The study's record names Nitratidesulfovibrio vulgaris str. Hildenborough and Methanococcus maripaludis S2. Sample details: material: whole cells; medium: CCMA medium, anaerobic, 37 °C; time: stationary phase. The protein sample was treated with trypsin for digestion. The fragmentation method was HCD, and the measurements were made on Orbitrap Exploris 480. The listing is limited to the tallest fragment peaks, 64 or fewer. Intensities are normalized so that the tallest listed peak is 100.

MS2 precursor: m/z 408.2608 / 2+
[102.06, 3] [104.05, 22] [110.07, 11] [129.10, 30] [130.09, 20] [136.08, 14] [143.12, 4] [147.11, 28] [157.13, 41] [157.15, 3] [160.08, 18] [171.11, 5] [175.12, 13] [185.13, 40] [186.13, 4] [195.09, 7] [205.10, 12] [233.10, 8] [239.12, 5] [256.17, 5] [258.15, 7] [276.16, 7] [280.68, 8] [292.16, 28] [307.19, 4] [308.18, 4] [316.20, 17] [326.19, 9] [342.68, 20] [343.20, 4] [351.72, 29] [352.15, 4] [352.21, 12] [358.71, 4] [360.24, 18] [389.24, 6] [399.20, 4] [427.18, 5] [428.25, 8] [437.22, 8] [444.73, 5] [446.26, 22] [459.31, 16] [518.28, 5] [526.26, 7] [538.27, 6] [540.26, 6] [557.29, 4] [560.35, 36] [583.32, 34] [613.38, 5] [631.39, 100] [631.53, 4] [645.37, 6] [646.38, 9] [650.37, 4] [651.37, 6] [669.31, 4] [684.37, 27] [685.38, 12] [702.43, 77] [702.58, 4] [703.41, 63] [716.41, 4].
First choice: IAATVGKR, probability 99%
Theoretical neutral mass: 814.5025 Da | Cleavages seen: 6 of 7 | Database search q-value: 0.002 | Species: Methanococcus maripaludis | Measured neutral mass: 814.507 Da
Explained peaks: y6 at 631.39, y7 at 702.43, a2 at 157.13, b2 at 185.13, y5 at 560.35, y7^2 at 351.72, y3 at 360.24, y6^2 at 316.20, y4 at 459.31, y1 at 175.12, y5^2 at 280.68, int TVG at 258.15, y6-H2O at 613.38, b3 at 256.17, y6-H2O^2 at 307.19, int GK at 186.13, y7-NH3^2 at 343.20
Another precursor seems to contribute: MTHGLEK, charge 2, m/z 408.21; its peaks: y1 at 147.11, b2 at 233.10, y2 at 276.16, y3 at 389.24, b4 at 427.18, y4 at 446.26, b5 at 540.26, y5 at 583.32, b6 at 669.31, y6 at 684.37